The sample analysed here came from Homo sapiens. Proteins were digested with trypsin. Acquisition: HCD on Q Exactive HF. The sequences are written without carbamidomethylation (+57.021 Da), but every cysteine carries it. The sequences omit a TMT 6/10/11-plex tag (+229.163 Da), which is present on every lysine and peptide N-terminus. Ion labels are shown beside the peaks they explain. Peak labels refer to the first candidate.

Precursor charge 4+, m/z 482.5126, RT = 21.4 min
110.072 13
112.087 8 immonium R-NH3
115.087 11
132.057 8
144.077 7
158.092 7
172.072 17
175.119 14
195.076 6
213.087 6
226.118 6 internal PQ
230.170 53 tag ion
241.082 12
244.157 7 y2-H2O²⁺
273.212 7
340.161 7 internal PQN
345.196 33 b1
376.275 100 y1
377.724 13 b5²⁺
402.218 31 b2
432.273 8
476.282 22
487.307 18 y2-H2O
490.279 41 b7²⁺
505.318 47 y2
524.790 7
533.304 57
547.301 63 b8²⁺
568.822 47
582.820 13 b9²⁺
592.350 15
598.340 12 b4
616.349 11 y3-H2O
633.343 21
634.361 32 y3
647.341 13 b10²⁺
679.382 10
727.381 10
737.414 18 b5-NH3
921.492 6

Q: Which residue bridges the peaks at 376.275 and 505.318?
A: Peak-to-peak difference 129.043; matches glutamate (E), residue mass 129.043.

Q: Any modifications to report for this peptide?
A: No, none.

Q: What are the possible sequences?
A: DGPVRPQNAEEEK
Confidence in the match: 0.99
Also possible: nothing close

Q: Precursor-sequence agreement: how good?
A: 0.0 ppm, based on a calculated m/z of 482.5126.

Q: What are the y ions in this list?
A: y1, y2 and y3.

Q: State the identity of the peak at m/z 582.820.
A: m/z 582.820 is assigned as b9²⁺, that is, the first 9 residues (DGPVRPQNA), charge 2+.